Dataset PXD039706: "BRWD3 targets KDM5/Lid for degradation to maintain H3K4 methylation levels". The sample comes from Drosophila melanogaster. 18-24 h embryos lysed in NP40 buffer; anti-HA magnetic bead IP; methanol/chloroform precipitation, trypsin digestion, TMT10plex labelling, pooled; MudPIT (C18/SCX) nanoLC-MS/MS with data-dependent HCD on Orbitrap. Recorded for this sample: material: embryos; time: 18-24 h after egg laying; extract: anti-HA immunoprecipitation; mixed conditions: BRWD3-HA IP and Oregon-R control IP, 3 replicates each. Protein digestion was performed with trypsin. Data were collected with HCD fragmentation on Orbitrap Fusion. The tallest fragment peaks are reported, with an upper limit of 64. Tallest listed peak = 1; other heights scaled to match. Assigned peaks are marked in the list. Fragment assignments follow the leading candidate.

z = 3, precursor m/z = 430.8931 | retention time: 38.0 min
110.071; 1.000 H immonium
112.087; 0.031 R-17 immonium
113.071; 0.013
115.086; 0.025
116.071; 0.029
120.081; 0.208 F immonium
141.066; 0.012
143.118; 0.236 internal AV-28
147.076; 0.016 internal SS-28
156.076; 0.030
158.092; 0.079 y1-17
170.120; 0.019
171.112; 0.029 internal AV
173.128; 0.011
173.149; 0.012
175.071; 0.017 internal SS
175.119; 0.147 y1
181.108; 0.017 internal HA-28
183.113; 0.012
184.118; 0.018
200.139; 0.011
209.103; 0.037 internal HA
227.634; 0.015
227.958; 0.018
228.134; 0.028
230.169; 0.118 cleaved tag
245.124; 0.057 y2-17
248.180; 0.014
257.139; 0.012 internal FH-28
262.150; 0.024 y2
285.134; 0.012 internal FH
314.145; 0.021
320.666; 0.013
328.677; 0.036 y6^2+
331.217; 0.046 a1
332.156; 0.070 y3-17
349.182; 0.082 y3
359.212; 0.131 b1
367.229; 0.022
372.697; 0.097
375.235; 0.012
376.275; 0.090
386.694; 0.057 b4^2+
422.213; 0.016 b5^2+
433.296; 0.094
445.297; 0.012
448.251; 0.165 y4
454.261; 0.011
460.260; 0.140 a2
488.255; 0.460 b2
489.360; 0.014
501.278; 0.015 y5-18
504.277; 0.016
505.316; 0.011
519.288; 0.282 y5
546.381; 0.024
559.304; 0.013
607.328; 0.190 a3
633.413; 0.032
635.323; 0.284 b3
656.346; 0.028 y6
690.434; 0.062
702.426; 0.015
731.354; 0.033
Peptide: (tmt)-EEFHAVSSR (99%)
Chemical formula: C53[13C]4H88N15[15N]O18; Calculated mass: 1289.6567 Da; Mass error: +0.6 ppm; Bonds covered: 8 of 8; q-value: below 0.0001; Protein: Myosin heavy chain-like, isoform B (Mhcl, Q8INC3); Residues: 2024-2032; Measured neutral mass: 1289.657 Da